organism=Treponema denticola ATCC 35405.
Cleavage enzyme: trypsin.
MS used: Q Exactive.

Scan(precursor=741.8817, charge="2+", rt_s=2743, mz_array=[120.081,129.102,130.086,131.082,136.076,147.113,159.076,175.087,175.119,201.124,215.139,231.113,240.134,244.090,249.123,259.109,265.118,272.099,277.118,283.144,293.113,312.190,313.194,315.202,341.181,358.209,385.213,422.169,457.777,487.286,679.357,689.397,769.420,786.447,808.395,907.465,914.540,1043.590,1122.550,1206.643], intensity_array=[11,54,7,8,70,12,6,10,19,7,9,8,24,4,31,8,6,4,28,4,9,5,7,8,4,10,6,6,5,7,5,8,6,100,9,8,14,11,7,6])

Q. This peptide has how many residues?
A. The peptide has 12 residues.

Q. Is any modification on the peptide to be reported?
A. No modifications to list.

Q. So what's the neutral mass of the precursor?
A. Take the m/z, subtract 1.00728, multiply what remains by 2, and you get 1481.749 Da.

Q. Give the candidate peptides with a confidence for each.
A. {"EFYEKPSTVLNR": "99%"}

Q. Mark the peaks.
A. 120.081 -> immonium F, 136.076 -> immonium Y, 175.119 -> y(1), 201.124 -> int. TV, 249.123 -> a(2), 259.109 -> b(2)-H2O, 265.118 -> int. YE-CO, 277.118 -> b(2), 293.113 -> int. YE, 385.213 -> y(3)-NH3, 422.169 -> b(3)-H2O, 457.777 -> y(8)²⁺, 689.397 -> y(6), 769.420 -> y(7)-NH3, 786.447 -> y(7), 914.540 -> y(8), 1043.590 -> y(9), 1206.643 -> y(10)